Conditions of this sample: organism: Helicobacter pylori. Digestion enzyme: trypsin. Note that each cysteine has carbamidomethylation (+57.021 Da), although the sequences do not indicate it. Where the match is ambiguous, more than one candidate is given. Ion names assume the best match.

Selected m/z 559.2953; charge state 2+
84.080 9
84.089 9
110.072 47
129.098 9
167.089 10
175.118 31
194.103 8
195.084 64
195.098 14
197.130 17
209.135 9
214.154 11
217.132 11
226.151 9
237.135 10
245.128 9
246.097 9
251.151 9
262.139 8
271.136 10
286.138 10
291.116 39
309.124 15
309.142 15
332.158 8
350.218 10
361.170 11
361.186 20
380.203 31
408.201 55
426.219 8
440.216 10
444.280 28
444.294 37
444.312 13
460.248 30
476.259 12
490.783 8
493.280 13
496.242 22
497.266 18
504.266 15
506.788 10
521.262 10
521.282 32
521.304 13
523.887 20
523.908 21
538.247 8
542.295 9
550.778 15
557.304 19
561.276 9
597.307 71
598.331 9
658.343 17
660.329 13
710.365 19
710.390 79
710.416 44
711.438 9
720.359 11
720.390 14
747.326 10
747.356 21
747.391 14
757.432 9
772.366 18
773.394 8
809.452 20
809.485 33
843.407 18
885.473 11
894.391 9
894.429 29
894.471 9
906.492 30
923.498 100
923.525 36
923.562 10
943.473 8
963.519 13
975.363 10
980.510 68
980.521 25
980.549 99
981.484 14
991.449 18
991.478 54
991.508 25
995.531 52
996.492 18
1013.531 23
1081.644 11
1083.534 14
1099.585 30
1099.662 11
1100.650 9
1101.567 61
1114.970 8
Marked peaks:
* 175.118 = y1
* 361.186 = y3
* 460.248 = y4
* 597.307 = y5
* 710.390 = y6
* 809.452 = y7
* 923.498 = y8
* 980.521 = y9
* 195.084 = b2
* 309.124 = b3
* 408.201 = b4
* 521.282 = b5
* 658.343 = b6
* 943.473 = b9
* 906.492 = y8-NH3
* 963.519 = y9-NH3
* 291.116 = b3-H2O
* 504.266 = b5-NH3
* 167.089 = a2
* 380.203 = a4
* 550.778 = precursor-NH3^2+
* 271.136 = int(GNV)
* 286.138 = int(VGE)
* 350.218 = int(VIH)
* 110.072 = imm H
Peptide call: HGNVIHVGER, probability 0.99
Mods: none; Formula: C47H76N18O14; Monoisotopic mass: 1116.5788 Da; Bond coverage: 8 of 9; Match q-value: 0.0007; Order taken from the database: G8-E9